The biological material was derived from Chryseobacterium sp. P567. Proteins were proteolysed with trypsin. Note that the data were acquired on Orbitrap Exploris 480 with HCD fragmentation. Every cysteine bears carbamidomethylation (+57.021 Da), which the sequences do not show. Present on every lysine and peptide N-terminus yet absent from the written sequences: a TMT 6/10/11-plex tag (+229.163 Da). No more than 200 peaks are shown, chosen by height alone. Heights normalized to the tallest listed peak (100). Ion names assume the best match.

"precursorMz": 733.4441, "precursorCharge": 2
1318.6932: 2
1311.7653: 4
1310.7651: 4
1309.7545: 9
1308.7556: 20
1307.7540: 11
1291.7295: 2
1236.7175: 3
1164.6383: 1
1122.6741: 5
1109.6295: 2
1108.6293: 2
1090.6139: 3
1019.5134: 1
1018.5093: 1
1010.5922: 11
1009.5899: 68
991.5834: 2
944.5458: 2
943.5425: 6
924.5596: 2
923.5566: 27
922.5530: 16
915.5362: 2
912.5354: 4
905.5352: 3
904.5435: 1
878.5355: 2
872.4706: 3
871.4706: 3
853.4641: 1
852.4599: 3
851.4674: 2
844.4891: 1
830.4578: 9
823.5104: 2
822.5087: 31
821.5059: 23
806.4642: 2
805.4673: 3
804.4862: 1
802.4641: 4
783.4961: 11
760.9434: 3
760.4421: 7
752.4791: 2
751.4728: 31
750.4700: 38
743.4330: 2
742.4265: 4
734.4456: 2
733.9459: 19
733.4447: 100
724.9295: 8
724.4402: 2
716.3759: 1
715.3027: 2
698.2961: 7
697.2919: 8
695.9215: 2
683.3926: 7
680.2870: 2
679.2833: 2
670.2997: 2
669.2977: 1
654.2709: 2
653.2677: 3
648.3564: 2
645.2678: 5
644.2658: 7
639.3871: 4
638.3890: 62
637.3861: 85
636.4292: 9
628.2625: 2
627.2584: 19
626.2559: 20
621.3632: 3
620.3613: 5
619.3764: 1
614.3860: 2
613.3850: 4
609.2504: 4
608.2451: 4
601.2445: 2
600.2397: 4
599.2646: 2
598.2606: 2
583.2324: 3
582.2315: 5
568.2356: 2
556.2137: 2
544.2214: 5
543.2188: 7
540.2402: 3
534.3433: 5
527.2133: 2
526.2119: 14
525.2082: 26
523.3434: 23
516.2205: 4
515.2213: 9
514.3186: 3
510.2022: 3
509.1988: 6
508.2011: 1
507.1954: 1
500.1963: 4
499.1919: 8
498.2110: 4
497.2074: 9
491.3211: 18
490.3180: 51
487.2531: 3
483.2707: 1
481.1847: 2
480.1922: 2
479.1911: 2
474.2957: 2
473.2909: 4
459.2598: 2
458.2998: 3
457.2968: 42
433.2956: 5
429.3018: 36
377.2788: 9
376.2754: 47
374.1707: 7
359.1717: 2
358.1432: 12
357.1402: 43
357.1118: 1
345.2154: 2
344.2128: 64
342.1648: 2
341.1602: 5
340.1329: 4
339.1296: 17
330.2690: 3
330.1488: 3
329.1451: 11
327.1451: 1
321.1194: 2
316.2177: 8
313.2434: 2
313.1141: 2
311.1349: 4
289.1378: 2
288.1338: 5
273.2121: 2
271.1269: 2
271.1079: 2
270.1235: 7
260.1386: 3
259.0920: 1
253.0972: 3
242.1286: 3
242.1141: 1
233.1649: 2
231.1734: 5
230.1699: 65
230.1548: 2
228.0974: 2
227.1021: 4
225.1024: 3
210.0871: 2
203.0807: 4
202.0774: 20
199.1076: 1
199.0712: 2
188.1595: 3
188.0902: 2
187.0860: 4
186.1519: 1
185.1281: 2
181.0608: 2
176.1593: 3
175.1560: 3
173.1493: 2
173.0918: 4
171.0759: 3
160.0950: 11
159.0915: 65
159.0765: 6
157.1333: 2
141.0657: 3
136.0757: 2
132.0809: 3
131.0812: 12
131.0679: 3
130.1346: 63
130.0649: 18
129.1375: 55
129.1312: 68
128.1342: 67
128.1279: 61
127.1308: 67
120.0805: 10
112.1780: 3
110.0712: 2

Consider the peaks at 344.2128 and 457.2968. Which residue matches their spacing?
With a residue mass of 113.0841, leucine or isoleucine (L/I) matches the gap of 113.0840.

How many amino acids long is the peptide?
8 residues long.

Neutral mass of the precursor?
The neutral mass is 1464.874 Da, from (m/z − 1.00728) × 2.

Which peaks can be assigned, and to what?
m/z 376.2754: y1 +K
m/z 523.3434: y2 +F
m/z 636.4292: y3 +I
m/z 783.4961: y4 +F
m/z 912.5354: y5 +E
m/z 1009.5899: y6 +P
m/z 1122.6741: y7 +I
m/z 344.2128: b1 +N
m/z 457.2968: b2 +I
m/z 683.3926: b4 +PE
m/z 830.4578: b5 +F
m/z 943.5425: b6 +I
m/z 1090.6139: b7 +F
m/z 991.5834: y6-H2O
m/z 316.2177: a1
m/z 429.3018: a2
m/z 802.4641: a5
m/z 724.4402: prec-H2O++
m/z 724.9295: prec-NH3++
m/z 733.4447: prec++
m/z 374.1707: internal PEF
m/z 487.2531: internal IPEF
m/z 120.0805: Imm-F
m/z 230.1699: intact tag
m/z 127.1308: reporter
m/z 128.1279: reporter
m/z 128.1342: reporter
m/z 129.1312: reporter
m/z 129.1375: reporter
m/z 130.1346: reporter
m/z 231.1734: intact tag isotope
m/z 345.2154: b1 isotope
m/z 377.2788: y1 isotope
m/z 458.2998: b2 isotope
m/z 733.9459: prec++ isotope
m/z 734.4456: prec++ 2nd isotope
m/z 944.5458: b6 isotope
m/z 1010.5922: y6 isotope

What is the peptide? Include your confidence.
NIPEFIFK (secure, 99%)

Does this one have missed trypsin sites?
Count: 0.

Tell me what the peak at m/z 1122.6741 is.
The annotation at m/z 1122.6741 is y7, which stands for the last 7 residues (IPEFIFK), charge 1+.